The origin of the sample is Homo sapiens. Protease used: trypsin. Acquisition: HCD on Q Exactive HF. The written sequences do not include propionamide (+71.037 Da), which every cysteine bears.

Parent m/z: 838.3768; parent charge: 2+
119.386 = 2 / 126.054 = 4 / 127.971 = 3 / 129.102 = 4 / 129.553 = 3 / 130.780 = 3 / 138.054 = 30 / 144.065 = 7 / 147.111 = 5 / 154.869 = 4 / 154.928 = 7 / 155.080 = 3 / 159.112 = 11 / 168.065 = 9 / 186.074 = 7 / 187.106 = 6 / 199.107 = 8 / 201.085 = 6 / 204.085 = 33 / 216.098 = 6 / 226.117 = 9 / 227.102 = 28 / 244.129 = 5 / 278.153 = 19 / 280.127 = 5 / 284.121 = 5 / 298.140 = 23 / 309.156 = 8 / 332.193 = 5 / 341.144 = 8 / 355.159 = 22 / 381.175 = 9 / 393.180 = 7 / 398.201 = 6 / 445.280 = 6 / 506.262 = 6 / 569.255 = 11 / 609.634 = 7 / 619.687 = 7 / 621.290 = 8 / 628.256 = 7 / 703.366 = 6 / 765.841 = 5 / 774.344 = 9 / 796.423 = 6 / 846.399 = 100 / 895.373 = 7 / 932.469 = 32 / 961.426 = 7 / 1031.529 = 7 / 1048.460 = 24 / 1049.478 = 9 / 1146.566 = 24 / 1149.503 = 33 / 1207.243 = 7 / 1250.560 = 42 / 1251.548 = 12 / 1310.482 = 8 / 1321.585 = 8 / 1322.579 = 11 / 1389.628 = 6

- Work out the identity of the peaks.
  129.10 (y1-H2O); 147.11 (y1); 155.08 (int. GP); 199.11 (int. PE-CO); 201.09 (int. EA); 226.12 (b3); 227.10 (int. PE); 278.15 (y2); 280.13 (int. PEA-H2O); 284.12 (int. GPE); 298.14 (int. PEA); 341.14 (int. DPQ); 355.16 (b4); 393.18 (y3); 506.26 (y4); 569.26 (int. PQDLD); 621.29 (y5); 765.84 (y14-NH3++); 774.34 (y14++); 846.40 (y7); 961.43 (y8); 1048.46 (y9); 1149.50 (y10); 1250.56 (y11); 1321.59 (y12); 1322.58 (y12 M+1)

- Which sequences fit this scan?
    AGPEATTSDPQDLDMK 99%

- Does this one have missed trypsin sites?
  Missed sites: 0.